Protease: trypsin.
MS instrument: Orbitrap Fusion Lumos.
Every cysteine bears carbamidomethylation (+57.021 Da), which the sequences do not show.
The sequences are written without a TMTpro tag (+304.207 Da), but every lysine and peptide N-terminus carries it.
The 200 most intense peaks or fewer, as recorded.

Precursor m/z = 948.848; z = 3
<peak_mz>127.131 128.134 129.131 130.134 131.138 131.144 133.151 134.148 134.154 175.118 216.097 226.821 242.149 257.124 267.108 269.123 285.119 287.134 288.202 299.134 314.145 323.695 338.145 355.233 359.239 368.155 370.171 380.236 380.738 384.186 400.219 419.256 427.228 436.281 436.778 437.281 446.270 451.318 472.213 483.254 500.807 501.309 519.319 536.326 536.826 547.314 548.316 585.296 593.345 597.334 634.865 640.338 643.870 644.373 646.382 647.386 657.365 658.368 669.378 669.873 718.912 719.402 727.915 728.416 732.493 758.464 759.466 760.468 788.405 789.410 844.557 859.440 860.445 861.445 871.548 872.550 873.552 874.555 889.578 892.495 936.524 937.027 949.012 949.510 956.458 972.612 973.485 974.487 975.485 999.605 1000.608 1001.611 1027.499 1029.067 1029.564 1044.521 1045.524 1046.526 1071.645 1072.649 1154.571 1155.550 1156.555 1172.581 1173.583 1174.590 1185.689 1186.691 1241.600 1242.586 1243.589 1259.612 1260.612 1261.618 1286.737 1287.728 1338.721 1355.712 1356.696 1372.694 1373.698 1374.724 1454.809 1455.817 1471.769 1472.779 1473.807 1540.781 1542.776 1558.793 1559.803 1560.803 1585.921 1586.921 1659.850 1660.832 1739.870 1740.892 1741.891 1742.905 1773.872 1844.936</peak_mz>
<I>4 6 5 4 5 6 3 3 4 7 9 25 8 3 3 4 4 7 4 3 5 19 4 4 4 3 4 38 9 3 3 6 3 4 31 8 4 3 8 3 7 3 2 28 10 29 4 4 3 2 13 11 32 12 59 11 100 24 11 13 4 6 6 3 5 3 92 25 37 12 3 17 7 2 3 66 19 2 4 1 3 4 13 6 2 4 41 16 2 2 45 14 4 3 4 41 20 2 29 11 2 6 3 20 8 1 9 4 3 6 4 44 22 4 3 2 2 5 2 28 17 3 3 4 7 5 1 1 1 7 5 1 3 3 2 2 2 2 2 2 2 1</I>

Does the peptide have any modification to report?
No modifications to list.

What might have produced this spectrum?
NQVLLQANTSVLSQANAMPNSALR (confidence 0.99)

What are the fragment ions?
{"127.131": "tag reporter", "128.134": "tag reporter", "129.131": "tag reporter", "130.134": "tag reporter", "131.138": "tag reporter", "131.144": "tag reporter", "133.151": "tag reporter", "134.148": "tag reporter", "134.154": "tag reporter", "175.118": "y1", "216.097": "internal NT", "242.149": "internal LQ", "257.124": "internal ANA", "269.123": "internal ANT-H2O", "287.134": "internal ANT", "288.202": "y2", "299.134": "internal PNS", "314.145": "internal QAN", "355.233": "internal LLQ", "359.239": "y3", "370.171": "internal PNSA", "400.219": "internal LSQA", "419.256": "b1", "427.228": "internal LQAN", "446.270": "y4", "483.254": "internal PNSAL", "519.319": "a2", "547.314": "b2", "548.316": "b2 isotope", "640.338": "y6-NH3", "646.382": "b3", "647.386": "b3 isotope", "657.365": "y6", "658.368": "y6 isotope", "759.466": "b4", "760.468": "b4 isotope", "788.405": "y7", "789.410": "y7 isotope", "844.557": "a5", "859.440": "y8", "860.445": "y8 isotope", "861.445": "y8 2nd isotope", "872.550": "b5", "873.552": "b5 isotope", "874.555": "b5 2nd isotope", "956.458": "y9-NH3", "972.612": "a6", "973.485": "y9", "974.487": "y9 isotope", "975.485": "y9 2nd isotope", "1000.608": "b6", "1001.611": "b6 isotope", "1027.499": "y10-NH3", "1044.521": "y10", "1045.524": "y10 isotope", "1046.526": "y10 2nd isotope", "1071.645": "b7", "1072.649": "b7 isotope", "1154.571": "y11-H2O", "1155.550": "y11-NH3", "1156.555": "y11-NH3 isotope", "1172.581": "y11", "1173.583": "y11 isotope", "1174.590": "y11 2nd isotope", "1185.689": "b8", "1186.691": "b8 isotope", "1241.600": "y12-H2O", "1242.586": "y12-NH3", "1243.589": "y12-NH3 isotope", "1259.612": "y12", "1260.612": "y12 isotope", "1261.618": "y12 2nd isotope", "1286.737": "b9", "1372.694": "y13", "1373.698": "y13 isotope", "1455.817": "b11-NH3", "1471.769": "y14", "1472.779": "y14 isotope", "1540.781": "y15-H2O", "1558.793": "y15", "1559.803": "y15 isotope", "1560.803": "y15 2nd isotope", "1585.921": "b12", "1586.921": "b12 isotope", "1659.850": "y16", "1773.872": "y17", "1844.936": "y18"}

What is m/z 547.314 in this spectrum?
The peak at m/z 547.314 is the ion b2, which here means the first 2 residues (NQ), charge 1+.